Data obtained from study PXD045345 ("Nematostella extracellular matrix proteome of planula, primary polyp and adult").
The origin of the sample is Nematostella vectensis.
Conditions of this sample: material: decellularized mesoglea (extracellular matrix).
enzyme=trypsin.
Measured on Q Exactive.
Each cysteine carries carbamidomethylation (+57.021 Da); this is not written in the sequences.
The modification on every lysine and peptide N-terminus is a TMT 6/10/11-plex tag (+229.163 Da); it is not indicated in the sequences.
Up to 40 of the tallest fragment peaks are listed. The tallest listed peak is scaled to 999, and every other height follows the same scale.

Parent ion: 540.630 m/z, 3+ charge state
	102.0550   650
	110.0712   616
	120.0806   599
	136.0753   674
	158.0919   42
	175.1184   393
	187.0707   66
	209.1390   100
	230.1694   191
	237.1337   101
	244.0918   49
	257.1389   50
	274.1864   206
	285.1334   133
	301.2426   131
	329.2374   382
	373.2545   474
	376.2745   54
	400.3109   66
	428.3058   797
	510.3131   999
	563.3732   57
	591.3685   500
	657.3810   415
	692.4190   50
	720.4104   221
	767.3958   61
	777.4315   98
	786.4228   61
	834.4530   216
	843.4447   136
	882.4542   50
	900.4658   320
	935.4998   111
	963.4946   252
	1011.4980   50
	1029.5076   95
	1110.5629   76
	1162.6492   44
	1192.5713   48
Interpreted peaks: 175.1184 [y1], 274.1864 [y2], 373.2545 [y3], 510.3131 [y4], 657.3810 [y5], 786.4228 [y6], 843.4447 [y7], 900.4658 [y8], 1029.5076 [y9], 1192.5713 [y10], 329.2374 [b1], 428.3058 [b2], 591.3685 [b3], 720.4104 [b4], 777.4315 [b5], 834.4530 [b6], 963.4946 [b7], 1110.5629 [b8], 158.0919 [y1-17], 882.4542 [y8-18], 1011.4980 [y9-18], 301.2426 [a1], 400.3109 [a2], 563.3732 [a3], 692.4190 [a4], 935.4998 [a7], 187.0707 [EG internal], 209.1390 [HV-28 internal], 237.1337 [HV internal], 244.0918 [EGG internal], 257.1389 [FH-28 internal], 285.1334 [FH internal], 102.0550 [imm E], 110.0712 [imm H], 120.0806 [imm F], 136.0753 [imm Y], 230.1694 [tag ion]
Possible sequences:
1. VVYEGGEFHVVR (confidence 99%)
Elemental formula: C72[13C]4H115N18[15N]O20
Matched intensity: 98%
Cleavages seen: 11 of 11
Protein match: dihydropyrimidinase (NEMVEDRAFT_v1g161336, A7RPQ7)
Protein's organism: Nematostella vectensis
Neutral mass: 1618.868 Da